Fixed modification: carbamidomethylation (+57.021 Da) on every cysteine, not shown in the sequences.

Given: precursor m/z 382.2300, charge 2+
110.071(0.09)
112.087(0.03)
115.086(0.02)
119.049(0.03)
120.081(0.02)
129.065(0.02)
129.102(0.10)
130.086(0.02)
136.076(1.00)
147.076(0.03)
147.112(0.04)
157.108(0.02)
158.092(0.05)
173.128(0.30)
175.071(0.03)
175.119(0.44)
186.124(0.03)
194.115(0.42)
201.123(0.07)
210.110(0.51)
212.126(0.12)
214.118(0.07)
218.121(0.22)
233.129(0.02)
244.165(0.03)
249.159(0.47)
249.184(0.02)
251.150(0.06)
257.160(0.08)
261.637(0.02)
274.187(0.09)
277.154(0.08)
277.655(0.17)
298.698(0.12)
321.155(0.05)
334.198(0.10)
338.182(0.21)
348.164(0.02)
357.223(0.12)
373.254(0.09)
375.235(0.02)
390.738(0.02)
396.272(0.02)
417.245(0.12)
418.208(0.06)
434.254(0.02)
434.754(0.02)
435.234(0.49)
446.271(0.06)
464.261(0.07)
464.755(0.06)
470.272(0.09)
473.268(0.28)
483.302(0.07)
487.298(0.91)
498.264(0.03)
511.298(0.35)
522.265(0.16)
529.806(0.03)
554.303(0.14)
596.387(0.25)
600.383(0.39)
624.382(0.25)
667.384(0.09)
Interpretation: YLNVVR - 0.90
Modifications: none; Elemental formula: C35H58N10O9; Calculated mass: 762.4388 Da; Share of listed intensity explained: 40%; Cleavages seen: 5 of 5; Measured neutral mass: 762.445 Da
Fragment assignments: 112.087 [R-17 immonium] | 136.076 [Y immonium] | 157.108 [y1-18] | 158.092 [y1-17] | 175.119 [y1] | 249.159 [a2] | 257.160 [y2-17] | 274.187 [y2] | 277.154 [b2] | 373.254 [y3] | 470.272 [y4-17] | 487.298 [y4] | 600.383 [y5]

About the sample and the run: The sample was sourced from Homo sapiens. Frag. method: HCD.